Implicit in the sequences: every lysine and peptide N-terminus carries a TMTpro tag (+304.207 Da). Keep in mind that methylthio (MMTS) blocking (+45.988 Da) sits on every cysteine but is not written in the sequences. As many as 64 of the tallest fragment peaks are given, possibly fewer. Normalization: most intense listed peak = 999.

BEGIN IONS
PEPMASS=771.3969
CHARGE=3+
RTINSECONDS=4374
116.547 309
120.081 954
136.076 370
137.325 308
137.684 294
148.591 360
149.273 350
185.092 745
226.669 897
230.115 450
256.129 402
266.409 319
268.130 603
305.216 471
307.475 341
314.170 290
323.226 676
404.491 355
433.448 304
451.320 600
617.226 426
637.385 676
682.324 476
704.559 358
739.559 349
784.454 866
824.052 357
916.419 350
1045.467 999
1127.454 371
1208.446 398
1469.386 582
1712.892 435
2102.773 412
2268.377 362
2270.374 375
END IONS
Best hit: IDCFSEVPTSVFGEK, probable
Formula: C91[13C]14H164N18[15N]4O31S2 | Mass error: -1.6 ppm | Backbone bonds with an ion: 6 of 14 | Taxon: Homo sapiens
Assigned peaks:
ion	m/z
b6	1045.47
Imm-F	120.08
y4	784.45
y3	637.39
y1	451.32
b3	682.32
intact tag	305.22
b5	916.42

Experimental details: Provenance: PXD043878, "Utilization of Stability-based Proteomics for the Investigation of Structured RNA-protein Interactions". This one is from Homo sapiens. Recorded for this sample: strain: LNCaP; material: nuclear lysate. The digest was prepared with trypsin. For these measurements the instrument was Orbitrap Exploris 480 and fragmentation was done by HCD.